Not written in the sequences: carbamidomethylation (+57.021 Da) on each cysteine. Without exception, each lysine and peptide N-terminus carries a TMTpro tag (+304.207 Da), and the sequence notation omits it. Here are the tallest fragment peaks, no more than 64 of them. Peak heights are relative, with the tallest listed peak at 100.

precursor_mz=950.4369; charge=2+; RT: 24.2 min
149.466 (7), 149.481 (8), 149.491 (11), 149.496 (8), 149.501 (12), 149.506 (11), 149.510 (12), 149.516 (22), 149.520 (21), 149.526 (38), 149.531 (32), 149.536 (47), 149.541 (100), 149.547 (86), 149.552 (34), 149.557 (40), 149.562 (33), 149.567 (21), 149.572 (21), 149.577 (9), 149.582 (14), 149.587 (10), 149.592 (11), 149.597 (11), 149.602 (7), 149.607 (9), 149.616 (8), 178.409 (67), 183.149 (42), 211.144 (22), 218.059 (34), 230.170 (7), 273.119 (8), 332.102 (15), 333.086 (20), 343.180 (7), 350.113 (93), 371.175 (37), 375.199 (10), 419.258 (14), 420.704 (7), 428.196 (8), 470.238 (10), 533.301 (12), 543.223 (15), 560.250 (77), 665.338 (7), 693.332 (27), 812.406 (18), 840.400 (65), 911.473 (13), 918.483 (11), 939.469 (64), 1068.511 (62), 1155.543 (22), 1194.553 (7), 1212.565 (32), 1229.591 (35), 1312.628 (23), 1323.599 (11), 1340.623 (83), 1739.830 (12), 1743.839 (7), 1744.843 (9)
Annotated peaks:
y3: 350.113
y5: 560.250
b1: 419.258
b2: 533.301
b3: 693.332
b4: 840.400
b5: 939.469
b6: 1068.511
b7: 1155.543
b8: 1212.565
b9: 1340.623
y3-H2O: 332.102
y3-NH3: 333.086
y5-NH3: 543.223
b8-H2O: 1194.553
b9-NH3: 1323.599
a3: 665.338
a4: 812.406
a5: 911.473
a9: 1312.628
internal SGQ: 273.119
internal PIC: 371.175
internal PICG: 428.196
Putative IDs:
- NNCFVESGQPICGN (0.99)
Precursor mass error: +0.9 ppm
Bonds covered: 10 of 13
Termini: one end was not made by the enzyme

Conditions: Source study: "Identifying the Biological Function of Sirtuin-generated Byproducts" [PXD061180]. Sample origin: Homo sapiens. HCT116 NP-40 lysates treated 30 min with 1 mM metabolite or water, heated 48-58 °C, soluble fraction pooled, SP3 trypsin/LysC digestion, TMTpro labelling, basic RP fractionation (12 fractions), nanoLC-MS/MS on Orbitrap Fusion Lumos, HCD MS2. The proteins underwent trypsin digestion. Instrument used: Orbitrap Fusion Lumos. Fragmentation used: HCD.